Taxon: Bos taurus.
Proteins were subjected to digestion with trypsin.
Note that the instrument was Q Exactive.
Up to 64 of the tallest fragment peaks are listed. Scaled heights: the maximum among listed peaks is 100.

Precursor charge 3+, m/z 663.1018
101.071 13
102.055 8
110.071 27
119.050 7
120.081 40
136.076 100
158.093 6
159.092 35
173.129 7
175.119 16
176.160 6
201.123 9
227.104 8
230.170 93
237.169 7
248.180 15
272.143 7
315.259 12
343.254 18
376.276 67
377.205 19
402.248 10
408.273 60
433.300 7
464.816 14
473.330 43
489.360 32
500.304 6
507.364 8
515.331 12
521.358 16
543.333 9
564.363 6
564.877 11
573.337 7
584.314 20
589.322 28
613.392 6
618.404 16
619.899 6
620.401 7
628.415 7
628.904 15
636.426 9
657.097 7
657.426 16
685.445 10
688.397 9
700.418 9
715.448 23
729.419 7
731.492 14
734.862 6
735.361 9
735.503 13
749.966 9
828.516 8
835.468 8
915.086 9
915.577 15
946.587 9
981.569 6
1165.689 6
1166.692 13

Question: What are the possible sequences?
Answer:
1. (+229.16)-LK(+229.16)DILSQLEIK(+229.16), probability 90%

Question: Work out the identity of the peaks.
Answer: Imm-Q 101.071 | Imm-E 102.055 | whole tag 230.170 | a1 315.259 | b1 343.254 | y1 376.276 | b3^2 408.273 | b4^2 464.816 | y2 489.360 | b5^2 521.358 | b6^2 564.877 | y3 618.404 | b7-H2O^2 619.899 | b7-H2O^2 iso1 620.401 | b7^2 628.904 | p-H2O^3 657.097 | p-NH3^3 657.426 | b8^2 685.445 | y4 731.492 | b9^2 749.966